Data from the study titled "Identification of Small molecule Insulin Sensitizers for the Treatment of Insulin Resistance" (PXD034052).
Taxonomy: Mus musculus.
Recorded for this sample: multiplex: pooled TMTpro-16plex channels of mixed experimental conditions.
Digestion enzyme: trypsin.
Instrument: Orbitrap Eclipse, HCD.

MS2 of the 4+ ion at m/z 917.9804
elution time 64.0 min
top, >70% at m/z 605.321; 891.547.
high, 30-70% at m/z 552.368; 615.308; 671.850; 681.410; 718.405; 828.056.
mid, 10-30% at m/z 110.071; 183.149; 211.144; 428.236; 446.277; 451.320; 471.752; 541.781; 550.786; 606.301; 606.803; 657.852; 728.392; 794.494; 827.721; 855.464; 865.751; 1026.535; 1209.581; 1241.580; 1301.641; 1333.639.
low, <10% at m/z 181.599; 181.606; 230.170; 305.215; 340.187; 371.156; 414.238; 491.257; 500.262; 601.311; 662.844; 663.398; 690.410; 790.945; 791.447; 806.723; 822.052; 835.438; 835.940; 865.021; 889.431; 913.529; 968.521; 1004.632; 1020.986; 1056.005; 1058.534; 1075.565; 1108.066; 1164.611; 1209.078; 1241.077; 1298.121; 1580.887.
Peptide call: (+304.21)-NADLHSGTELIVDNSM(+15.99)APASDLALPLETK(+304.21) plus a sodium ion in place of a proton (+21.982 Da), site not determined
ID confidence: highly likely
Protein's organism: Mus musculus; Precursor neutral mass: 3667.892 Da
Identified fragments:
y1 451.320
y2 552.368
y3 681.410
y4 794.494
y5 891.547
y5²⁺ 446.277
y6 1004.632
y12 1580.887
y12²⁺ 790.945
b3 605.321
b4 718.405
b5 855.464
b5²⁺ 428.236
b6²⁺ 471.752
b7²⁺ 500.262
b8²⁺ 550.786
b9²⁺ 615.308
b10²⁺ 671.850
b11²⁺ 728.392
b13²⁺ 835.438
b21²⁺ 1241.077
y3-H2O 663.398
b7-H2O²⁺ 491.257
b8-H2O²⁺ 541.781
b9-H2O²⁺ 606.301
b10-H2O²⁺ 662.844
a4 690.410
internal-LP-CO 183.149
internal-LP 211.144
internal-PLE 340.187
H immonium 110.071
intact tag 305.215
b9-H2O²⁺+i 606.803
y12²⁺+i 791.447
b13²⁺+i 835.940
b21²⁺+i 1241.580